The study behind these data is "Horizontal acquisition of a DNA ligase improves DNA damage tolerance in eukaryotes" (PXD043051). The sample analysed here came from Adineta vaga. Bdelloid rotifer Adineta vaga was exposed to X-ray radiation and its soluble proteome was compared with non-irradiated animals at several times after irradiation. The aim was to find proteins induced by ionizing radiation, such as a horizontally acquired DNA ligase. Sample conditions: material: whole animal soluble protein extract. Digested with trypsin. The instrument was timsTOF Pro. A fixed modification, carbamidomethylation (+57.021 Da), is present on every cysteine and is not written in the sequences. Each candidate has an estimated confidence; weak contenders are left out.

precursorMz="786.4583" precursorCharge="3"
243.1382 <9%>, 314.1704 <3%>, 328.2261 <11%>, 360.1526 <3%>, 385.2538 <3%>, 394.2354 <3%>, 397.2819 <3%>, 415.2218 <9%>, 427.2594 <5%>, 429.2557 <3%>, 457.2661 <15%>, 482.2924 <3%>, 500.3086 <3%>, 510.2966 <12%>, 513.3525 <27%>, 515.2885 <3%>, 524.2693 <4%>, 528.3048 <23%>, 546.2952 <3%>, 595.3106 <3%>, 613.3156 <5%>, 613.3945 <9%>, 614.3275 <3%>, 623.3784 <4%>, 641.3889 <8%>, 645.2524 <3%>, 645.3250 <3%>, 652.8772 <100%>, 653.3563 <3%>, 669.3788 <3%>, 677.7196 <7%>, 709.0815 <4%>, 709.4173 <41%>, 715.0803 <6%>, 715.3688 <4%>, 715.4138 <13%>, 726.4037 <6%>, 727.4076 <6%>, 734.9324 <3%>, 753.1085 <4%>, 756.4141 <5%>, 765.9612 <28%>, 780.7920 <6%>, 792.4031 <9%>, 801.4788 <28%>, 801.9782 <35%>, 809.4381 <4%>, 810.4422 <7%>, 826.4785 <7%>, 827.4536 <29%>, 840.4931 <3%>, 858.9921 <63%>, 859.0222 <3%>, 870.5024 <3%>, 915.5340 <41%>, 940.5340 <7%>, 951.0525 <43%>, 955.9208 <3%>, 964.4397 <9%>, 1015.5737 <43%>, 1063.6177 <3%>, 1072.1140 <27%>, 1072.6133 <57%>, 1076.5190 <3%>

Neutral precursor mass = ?
By the relation M = (m/z − 1.00728) × 3, M is 2356.353 Da.

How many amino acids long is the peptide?
Residue count: 21.

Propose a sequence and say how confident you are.
TLLEALDAILPPQRPTDKPLR
Certainty: near certain

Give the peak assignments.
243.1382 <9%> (unknown), 314.1704 <3%> (internal LEA), 328.2261 <11%> (b_3), 360.1526 <3%> (unknown), 385.2538 <3%> (y_3), 394.2354 <3%> (unknown), 397.2819 <3%> (unknown), 415.2218 <9%> (unknown), 427.2594 <5%> (unknown), 429.2557 <3%> (unknown), 457.2661 <15%> (b_4), 482.2924 <3%> (unknown), 500.3086 <3%> (a_5), 510.2966 <12%> (b_5-18), 513.3525 <27%> (y_4), 515.2885 <3%> (unknown), 524.2693 <4%> (unknown), 528.3048 <23%> (b_5), 546.2952 <3%> (unknown), 595.3106 <3%> (unknown), 613.3156 <5%> (unknown), 613.3945 <9%> (a_6), 614.3275 <3%> (unknown), 623.3784 <4%> (b_6-18), 641.3889 <8%> (b_6), 645.2524 <3%> (unknown), 645.3250 <3%> (unknown), 652.8772 <100%> (y_11^2), 653.3563 <3%> (unknown), 669.3788 <3%> (unknown), 677.7196 <7%> (unknown), 709.0815 <4%> (unknown), 709.4173 <41%> (y_12^2), 715.0803 <6%> (y_19^3), 715.3688 <4%> (unknown), 715.4138 <13%> (y_19^3+i), 726.4037 <6%> (unknown), 727.4076 <6%> (unknown), 734.9324 <3%> (unknown), 753.1085 <4%> (unknown), 756.4141 <5%> (b_7), 765.9612 <28%> (y_13^2), 780.7920 <6%> (unknown), 792.4031 <9%> (unknown), 801.4788 <28%> (y_14^2), 801.9782 <35%> (y_14^2+i), 809.4381 <4%> (b_8-18), 810.4422 <7%> (unknown), 826.4785 <7%> (y_7), 827.4536 <29%> (b_8), 840.4931 <3%> (unknown), 858.9921 <63%> (y_15^2), 859.0222 <3%> (unknown), 870.5024 <3%> (unknown), 915.5340 <41%> (y_16^2), 940.5340 <7%> (b_9), 951.0525 <43%> (y_17^2), 955.9208 <3%> (unknown), 964.4397 <9%> (unknown), 1015.5737 <43%> (y_18^2), 1063.6177 <3%> (unknown), 1072.1140 <27%> (y_19^2), 1072.6133 <57%> (y_19^2+i), 1076.5190 <3%> (unknown)